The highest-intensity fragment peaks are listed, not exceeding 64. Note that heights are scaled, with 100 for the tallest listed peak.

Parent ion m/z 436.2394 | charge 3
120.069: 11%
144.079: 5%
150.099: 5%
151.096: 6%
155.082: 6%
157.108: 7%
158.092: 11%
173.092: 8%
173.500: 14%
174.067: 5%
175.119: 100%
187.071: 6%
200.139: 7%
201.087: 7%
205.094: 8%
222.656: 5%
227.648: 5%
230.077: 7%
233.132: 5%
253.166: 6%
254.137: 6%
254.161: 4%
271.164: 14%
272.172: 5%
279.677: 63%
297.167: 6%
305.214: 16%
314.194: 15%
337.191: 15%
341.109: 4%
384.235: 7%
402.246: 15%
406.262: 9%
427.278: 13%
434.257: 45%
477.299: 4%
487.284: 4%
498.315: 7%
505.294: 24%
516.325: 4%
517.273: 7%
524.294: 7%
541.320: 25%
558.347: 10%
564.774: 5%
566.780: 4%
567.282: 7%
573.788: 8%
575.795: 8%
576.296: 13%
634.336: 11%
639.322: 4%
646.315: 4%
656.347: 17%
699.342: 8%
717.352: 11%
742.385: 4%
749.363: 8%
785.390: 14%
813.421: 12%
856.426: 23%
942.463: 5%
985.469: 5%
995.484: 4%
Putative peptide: (+304.21)-EAEDNLRR
Estimated confidence: 99%
Chemical formula: C47[13C]7H92N16[15N]2O19 | Calculated mass: 1305.6962 Da | Precursor error: +0.2 ppm | Share of listed intensity explained: 65% | Backbone bonds with an ion: 6 of 7 | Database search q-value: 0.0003 | Neutral mass: 1305.696 Da | Residues the ladder does not order: L6-R7
Assigned peaks: 175.119 -> y1, 222.656 -> y3++, 558.347 -> y4, 279.677 -> y4++, 337.191 -> y5++, 434.257 -> b1, 505.294 -> b2, 634.336 -> b3, 749.363 -> b4, 157.108 -> y1-H2O, 158.092 -> y1-NH3, 314.194 -> y2-NH3, 427.278 -> y3-NH3, 541.320 -> y4-NH3, 271.164 -> y4-NH3++, 656.347 -> y5-NH3, 785.390 -> y6-NH3, 856.426 -> y7-NH3, 487.284 -> b2-H2O, 406.262 -> a1, 477.299 -> a2, 173.092 -> internal-AE-CO, 201.087 -> internal-AE, 230.077 -> internal-DN, 384.235 -> internal-NLR, 305.214 -> cleaved tag

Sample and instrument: The biological material was derived from Rattus norvegicus. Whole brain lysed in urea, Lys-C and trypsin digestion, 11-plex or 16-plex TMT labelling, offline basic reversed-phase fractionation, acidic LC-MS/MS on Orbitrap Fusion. Sample details: material: whole brain. Proteins were proteolysed with trypsin. MS2 spectra: HCD, acquired on Orbitrap Fusion.